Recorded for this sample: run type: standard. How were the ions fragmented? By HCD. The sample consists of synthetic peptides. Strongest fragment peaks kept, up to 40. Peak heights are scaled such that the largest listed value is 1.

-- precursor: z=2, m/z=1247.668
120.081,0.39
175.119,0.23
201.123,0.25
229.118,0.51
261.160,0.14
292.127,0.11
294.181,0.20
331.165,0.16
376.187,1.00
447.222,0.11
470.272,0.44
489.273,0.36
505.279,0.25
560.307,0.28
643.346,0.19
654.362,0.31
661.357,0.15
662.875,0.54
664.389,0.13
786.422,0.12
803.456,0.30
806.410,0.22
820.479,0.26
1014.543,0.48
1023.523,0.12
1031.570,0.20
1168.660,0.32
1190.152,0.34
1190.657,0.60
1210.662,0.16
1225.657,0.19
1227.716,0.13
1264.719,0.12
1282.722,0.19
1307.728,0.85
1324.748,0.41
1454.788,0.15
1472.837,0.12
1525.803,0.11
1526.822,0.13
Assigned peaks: 120.081 -> immonium F | 175.119 -> y1 | 201.123 -> a2 | 229.118 -> b2 | 261.160 -> internal LF | 292.127 -> internal YQ | 294.181 -> internal PPV | 376.187 -> b3 | 470.272 -> y4 | 489.273 -> b4 | 505.279 -> internal PPVPN | 560.307 -> b5 | 643.346 -> b6-H2O | 654.362 -> y12-NH3^2 | 661.357 -> b6 | 662.875 -> y12^2 | 803.456 -> y7-NH3 | 806.410 -> b7-H2O | 820.479 -> y7 | 1014.543 -> y9-NH3 | 1023.523 -> b9 | 1031.570 -> y9 | 1190.152 -> y21^2 | 1190.657 -> y21^2+i | 1210.662 -> y11-NH3 | 1307.728 -> y12-NH3 | 1324.748 -> y12 | 1454.788 -> y13-NH3
Interpretation: DLFIATYQAFPPVPNPPRPPTR
Chance of being right: 99%
Bonds covered: 12 of 21; Neutral mass: 2493.321 Da; Order not fixed by the main ion series: Y7-A9, P11-V13, P14-N15, P16-R18, P19-T21